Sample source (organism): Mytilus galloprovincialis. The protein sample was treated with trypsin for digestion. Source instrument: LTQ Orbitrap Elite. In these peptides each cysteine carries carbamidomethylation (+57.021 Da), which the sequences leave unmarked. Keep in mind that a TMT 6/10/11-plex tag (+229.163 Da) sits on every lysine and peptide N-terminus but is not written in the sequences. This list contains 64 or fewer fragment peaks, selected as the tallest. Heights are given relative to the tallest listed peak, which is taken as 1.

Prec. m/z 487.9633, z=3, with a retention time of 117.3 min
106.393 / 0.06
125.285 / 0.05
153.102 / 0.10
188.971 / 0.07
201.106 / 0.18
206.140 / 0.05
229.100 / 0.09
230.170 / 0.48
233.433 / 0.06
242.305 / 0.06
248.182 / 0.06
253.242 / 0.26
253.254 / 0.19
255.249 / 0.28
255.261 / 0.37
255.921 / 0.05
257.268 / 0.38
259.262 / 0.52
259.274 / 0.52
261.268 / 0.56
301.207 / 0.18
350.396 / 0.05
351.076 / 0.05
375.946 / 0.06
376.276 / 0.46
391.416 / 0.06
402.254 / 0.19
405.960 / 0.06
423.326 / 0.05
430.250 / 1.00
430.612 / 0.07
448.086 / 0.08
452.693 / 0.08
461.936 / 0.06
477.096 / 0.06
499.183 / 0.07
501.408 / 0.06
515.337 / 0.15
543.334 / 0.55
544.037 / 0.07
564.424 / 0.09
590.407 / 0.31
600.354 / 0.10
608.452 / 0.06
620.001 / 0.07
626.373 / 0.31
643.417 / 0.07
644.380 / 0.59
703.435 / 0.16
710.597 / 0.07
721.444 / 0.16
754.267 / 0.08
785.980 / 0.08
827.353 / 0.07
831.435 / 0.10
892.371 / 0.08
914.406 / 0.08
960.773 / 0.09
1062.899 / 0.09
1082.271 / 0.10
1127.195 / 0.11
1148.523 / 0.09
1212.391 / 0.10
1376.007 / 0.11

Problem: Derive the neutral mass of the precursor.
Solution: First m/z − 1.00728, then × 3: 1460.868 Da.

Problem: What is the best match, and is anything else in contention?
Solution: AEITPMTLK - high, 99%

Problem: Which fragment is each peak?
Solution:
- y1, 376.276
- y3, 590.407
- y4, 721.444
- b1, 301.207
- b2, 430.250
- b3, 543.334
- b4, 644.380
- y4-H2O, 703.435
- b4-H2O, 626.373
- a2, 402.254
- a3, 515.337
- cleaved tag, 230.170